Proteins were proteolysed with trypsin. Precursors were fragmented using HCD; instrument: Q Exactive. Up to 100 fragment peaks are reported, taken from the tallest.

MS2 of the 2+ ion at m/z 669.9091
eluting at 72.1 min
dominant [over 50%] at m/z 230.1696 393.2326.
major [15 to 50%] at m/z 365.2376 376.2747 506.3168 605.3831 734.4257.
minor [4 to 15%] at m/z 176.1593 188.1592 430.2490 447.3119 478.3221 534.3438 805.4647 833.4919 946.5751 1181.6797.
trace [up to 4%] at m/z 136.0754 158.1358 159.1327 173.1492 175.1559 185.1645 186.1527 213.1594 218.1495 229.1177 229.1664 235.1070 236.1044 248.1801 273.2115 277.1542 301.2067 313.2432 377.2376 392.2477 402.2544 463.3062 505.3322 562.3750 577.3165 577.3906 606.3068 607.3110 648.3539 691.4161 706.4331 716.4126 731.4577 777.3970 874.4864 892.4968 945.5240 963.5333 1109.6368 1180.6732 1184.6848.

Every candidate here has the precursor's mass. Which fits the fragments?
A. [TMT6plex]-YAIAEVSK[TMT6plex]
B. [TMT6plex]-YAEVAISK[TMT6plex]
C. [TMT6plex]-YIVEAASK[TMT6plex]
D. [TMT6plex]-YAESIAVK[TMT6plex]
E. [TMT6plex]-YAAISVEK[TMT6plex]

Answer: C, [TMT6plex]-YIVEAASK[TMT6plex].

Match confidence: strong, 90%
Annotated peaks: 376.2747 = y1 | 463.3062 = y2 | 534.3438 = y3 | 833.4919 = y6 | 946.5751 = y7 | 393.2326 = b1 | 506.3168 = b2 | 605.3831 = b3 | 734.4257 = b4 | 805.4647 = b5 | 963.5333 = b7 | 716.4126 = b4-H2O | 945.5240 = b7-H2O | 365.2376 = a1 | 478.3221 = a2 | 577.3906 = a3 | 706.4331 = a4 | 185.1645 = internal-IV-CO | 213.1594 = internal-IV | 229.1177 = internal-VE | 136.0754 = immonium Y | 230.1696 = intact tag